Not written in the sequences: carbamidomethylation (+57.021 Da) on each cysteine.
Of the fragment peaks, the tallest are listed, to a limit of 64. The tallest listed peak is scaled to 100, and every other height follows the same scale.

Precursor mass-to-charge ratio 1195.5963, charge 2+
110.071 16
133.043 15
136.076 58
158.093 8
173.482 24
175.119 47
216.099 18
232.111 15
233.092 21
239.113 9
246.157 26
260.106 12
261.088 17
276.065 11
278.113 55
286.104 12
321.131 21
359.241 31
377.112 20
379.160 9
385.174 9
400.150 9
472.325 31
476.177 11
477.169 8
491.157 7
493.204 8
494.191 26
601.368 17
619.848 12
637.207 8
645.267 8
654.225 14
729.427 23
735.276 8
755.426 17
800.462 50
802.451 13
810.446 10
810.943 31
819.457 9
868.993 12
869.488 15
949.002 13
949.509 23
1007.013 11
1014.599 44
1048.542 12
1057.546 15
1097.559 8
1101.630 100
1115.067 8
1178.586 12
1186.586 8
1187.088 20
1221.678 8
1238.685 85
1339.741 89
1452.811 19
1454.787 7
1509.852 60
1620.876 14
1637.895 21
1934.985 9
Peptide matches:
  YNTDCVQGLTHSK(hib)AQEILAR | high
Modified residues: hydroxyisobutyrylation on K13
Molecular formula: C101H164N30O35S
Monoisotopic mass: 2389.1696 Da
Error: +3.5 ppm
Intensity explained: 84%
Backbone bonds with an ion: 18 of 19
Protein: Sodium/potassium-transporting ATPase subunit alpha-3 (Atp1a3, Q6PIC6)
Position in protein: 45-64
Observed mass: 2389.178 Da
Order not fixed by the main ion series: Y1-N2
Fragment matches: 110.071 is Imm-H | 133.043 is Imm-C(cam) | 136.076 is Imm-Y | 158.093 is y(1)-NH3 | 175.119 is y(1) | 216.099 is internal NT | 239.113 is internal TH | 246.157 is y(2) | 260.106 is b(2)-H2O | 261.088 is b(2)-NH3 | 276.065 is internal DC | 278.113 is b(2) | 359.241 is y(3) | 377.112 is internal TDC | 379.160 is b(3) | 472.325 is y(4) | 476.177 is b(4)-H2O | 477.169 is b(4)-NH3 | 491.157 is internal NTDC | 494.191 is b(4) | 601.368 is y(5) | 619.848 is y(10) 2+ | 654.225 is b(5) | 729.427 is y(6) | 735.276 is b(6)-H2O | 755.426 is y(13) 2+ | 800.462 is y(7) | 810.446 is y(14)-H2O 2+ | 810.943 is y(14)-NH3 2+ | 819.457 is y(14) 2+ | 868.993 is y(15) 2+ | 869.488 is y(15) 2+ isotope | 949.002 is y(16) 2+ | 949.509 is y(16) 2+ isotope | 1014.599 is y(8) | 1048.542 is y(18)-NH3 2+ | 1101.630 is y(9) | 1186.586 is prec-H2O 2+ | 1187.088 is prec-NH3 2+ | 1221.678 is y(10)-NH3 | 1238.685 is y(10) | 1339.741 is y(11) | 1452.811 is y(12) | 1509.852 is y(13) | 1620.876 is y(14)-NH3 | 1637.895 is y(14)

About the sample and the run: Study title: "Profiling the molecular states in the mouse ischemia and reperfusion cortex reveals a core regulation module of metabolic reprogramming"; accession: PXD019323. Taxon: Mus musculus. Proteins were cut into peptides with trypsin. Tandem mass spectra were obtained on Q Exactive Plus by means of HCD fragmentation.